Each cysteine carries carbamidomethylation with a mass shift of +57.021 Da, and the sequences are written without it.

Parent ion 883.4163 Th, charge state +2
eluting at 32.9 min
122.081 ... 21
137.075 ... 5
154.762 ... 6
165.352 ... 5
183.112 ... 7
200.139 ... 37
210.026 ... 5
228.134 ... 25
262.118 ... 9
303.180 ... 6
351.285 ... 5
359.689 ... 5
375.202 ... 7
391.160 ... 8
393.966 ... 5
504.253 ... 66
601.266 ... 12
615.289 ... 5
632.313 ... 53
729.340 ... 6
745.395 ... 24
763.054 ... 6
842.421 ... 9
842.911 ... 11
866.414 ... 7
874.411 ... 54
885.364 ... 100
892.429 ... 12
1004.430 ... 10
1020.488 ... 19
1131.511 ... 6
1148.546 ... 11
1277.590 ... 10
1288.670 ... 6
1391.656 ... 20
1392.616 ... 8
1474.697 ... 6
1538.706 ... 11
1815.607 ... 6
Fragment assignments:
| m/z | ion |
|---|---|
| 303.180 | y(2)+ +RQ |
| 504.253 | y(4)+ +SN |
| 632.313 | y(5)+ +Q |
| 745.395 | y(6)+ +I |
| 892.429 | y(7)+ +M(ox) |
| 1020.488 | y(8)+ +Q |
| 1148.546 | y(9)+ +Q |
| 1277.590 | y(10)+ +E |
| 1538.706 | y(12)+ +FN |
| 228.134 | b(2)+ +QV |
| 375.202 | b(3)+ +F |
| 874.411 | b(7)+ |
| 615.289 | y(5)-NH3+ |
| 1131.511 | y(9)-NH3+ |
| 1474.697 | y(12)-CH4SO+ |
| 601.266 | b(5)-NH3+ |
| 200.139 | a(2)+ |
| 262.118 | internal FN |
| 391.160 | internal FNE |
Candidate sequences: {"QVFNEQQM(ox)IQSNRQ": "99%"}
Modified residues: oxidation on M8
Monoisotopic mass: 1764.8213 Da
Precursor error: -1.9 ppm
Explained intensity: 60%
From protein: Photosystem I-associated linker protein CpcL (cpcL, P74625)
Cleavage: one end was not made by the enzyme

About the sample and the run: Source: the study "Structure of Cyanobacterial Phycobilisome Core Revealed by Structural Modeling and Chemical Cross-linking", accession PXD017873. Source species: Synechocystis sp. PCC 6803 substr. GT-S. Sample details: treatment: BS3 chemical cross-linking. The peptides result from digestion with trypsin. Tandem mass spectra were obtained on Q Exactive HF.